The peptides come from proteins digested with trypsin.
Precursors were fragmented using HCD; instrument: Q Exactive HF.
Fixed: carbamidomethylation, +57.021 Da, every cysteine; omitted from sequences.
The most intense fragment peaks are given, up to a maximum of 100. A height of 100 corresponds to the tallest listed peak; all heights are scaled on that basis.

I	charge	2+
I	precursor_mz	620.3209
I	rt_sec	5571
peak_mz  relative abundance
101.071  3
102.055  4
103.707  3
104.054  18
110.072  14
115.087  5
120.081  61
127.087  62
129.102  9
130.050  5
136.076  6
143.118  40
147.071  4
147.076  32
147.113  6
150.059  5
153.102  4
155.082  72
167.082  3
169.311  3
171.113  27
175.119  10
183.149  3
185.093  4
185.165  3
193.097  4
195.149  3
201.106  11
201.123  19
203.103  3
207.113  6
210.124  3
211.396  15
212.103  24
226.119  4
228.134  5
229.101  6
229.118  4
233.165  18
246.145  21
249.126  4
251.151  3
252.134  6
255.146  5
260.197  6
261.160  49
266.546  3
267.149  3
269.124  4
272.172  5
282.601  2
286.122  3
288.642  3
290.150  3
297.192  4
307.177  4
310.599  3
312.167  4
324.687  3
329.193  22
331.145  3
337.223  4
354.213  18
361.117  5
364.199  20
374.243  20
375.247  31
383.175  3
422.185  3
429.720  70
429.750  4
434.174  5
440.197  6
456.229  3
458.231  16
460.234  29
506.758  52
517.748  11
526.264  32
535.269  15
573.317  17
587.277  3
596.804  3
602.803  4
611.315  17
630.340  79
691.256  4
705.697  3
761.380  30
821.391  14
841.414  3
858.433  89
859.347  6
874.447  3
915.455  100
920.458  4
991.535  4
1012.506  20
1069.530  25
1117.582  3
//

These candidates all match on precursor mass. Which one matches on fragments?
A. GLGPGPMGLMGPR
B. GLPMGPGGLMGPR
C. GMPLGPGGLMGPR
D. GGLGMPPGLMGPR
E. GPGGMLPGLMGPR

A.

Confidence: 99%
Peak labels: y1+ at 175.119 | y2+ at 272.172 | y3+ at 329.193 | y4+ at 460.234 | y5+ at 573.317 | y6+ at 630.340 | y7+ at 761.380 | y8+ at 858.433 | y8++ at 429.720 | y9+ at 915.455 | y9++ at 458.231 | y10+ at 1012.506 | y10++ at 506.758 | y11+ at 1069.530 | y11++ at 535.269 | b2+ at 171.113 | b3+ at 228.134 | y2-NH3+ at 255.146 | y3-NH3+ at 312.167 | y8-NH3+ at 841.414 | b2-H2O+ at 153.102 | b3-H2O+ at 210.124 | b4-H2O+ at 307.177 | b5-H2O+ at 364.199 | a2+ at 143.118 | parent-H2O++ at 611.315 | GP-CO internal at 127.087 | GP internal at 155.082 | PM-CO internal at 201.106 | GPG internal at 212.103 | PM internal at 229.101 | PGP internal at 252.134 | GPM internal at 286.122 | PGPM internal at 383.175 | PGPMG internal at 440.197 | imm. M at 104.054